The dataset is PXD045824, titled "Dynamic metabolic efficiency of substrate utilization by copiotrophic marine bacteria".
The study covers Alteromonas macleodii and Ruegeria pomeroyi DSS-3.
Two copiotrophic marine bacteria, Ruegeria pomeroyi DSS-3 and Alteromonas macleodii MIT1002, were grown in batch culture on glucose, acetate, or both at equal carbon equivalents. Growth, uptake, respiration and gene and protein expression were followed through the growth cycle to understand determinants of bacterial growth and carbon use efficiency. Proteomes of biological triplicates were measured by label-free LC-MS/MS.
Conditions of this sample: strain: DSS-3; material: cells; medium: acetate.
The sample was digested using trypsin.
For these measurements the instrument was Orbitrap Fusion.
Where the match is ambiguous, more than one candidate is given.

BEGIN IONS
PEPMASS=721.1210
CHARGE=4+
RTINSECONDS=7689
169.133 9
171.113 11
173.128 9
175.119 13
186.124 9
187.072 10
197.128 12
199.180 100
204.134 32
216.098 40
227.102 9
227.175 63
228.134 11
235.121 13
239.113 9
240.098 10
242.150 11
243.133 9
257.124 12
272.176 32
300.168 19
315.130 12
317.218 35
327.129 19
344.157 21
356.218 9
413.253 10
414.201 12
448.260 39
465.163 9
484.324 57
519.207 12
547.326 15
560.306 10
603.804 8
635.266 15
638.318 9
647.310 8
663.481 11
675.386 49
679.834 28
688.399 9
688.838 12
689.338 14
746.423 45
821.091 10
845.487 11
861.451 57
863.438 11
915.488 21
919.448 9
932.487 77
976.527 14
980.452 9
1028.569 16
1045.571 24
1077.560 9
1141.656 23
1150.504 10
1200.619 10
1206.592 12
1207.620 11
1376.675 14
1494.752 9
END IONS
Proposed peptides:
#1 ILEGFKPEYESTVSQQLADAGAVMLGK (confidence 99%)
Modifications: none
Chemical formula: C128H205N31O42S
Precursor mass error: -1.0 ppm
Intensity explained: 64%
Backbone bonds with an ion: 15 of 26
Order not fixed by the main ion series: G4-F5, P7-Y9, S11-Q16, G21-A22, G26-K27
Ion assignments:
171.113,int. AV
186.124,y2-H2O
187.072,int. EG
199.180,a2
204.134,y2
216.098,int. SQ
227.102,int. PE
227.175,b2
228.134,int. GAV
242.150,int. QL
243.133,int. LE
257.124,int. QQ
315.130,int. ADAG
317.218,y3
344.157,int. SQQ
356.218,b3
448.260,y4
519.207,int. PEYE
547.326,y5
560.306,b5
603.804,b10++
638.318,b11-H2O++
675.386,y7
688.399,b6
688.838,b12-H2O++
689.338,b12-NH3++
746.423,y8
861.451,y9
932.487,y10
1045.571,y11
1077.560,b9
1206.592,b10
1376.675,b12-H2O